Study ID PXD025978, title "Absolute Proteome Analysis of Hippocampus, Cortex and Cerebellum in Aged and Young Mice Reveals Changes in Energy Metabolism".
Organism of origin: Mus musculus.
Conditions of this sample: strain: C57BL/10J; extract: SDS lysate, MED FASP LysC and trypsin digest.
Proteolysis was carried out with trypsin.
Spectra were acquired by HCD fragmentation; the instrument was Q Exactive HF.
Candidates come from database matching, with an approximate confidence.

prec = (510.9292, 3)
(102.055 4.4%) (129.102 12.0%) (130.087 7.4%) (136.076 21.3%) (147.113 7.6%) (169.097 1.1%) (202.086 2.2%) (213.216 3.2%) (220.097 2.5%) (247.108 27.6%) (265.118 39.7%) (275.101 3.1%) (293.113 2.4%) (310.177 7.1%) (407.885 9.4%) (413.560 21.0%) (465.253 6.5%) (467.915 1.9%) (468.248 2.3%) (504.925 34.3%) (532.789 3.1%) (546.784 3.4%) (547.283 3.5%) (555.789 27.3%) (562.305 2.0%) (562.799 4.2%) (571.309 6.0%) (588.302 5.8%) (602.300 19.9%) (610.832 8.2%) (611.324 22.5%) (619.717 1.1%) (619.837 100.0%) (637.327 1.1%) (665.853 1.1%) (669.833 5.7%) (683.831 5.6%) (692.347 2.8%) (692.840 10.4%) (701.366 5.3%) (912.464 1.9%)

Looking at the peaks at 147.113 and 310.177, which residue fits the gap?
Observed 163.064, residue mass 163.063, matched to tyrosine (Y).

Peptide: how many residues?
Residues: 12.

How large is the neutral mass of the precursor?
In daltons, 1529.766, from (m/z − 1.00728) × 3.

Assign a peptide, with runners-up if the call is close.
EYPAVRYRGEYK, 99%

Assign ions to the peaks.
y1+ at 147.113, y2+ at 310.177, y9++ at 571.309, y10++ at 619.837, y10+++ at 413.560, y11++ at 701.366, y11+++ at 467.915, b2+ at 293.113, b9++ at 546.784, b11++ at 692.840, y1-H2O+ at 129.102, y1-NH3+ at 130.087, y9-H2O++ at 562.305, y9-NH3++ at 562.799, y10-H2O++ at 610.832, y10-NH3++ at 611.324, b2-H2O+ at 275.101, b10-H2O++ at 602.300, b11-H2O++ at 683.831, a1+ at 102.055, a2+ at 265.118, precursor-H2O+++ at 504.925, internal PA at 169.097, Imm-Y at 136.076, y11+++ isotope at 468.248, b9++ isotope at 547.283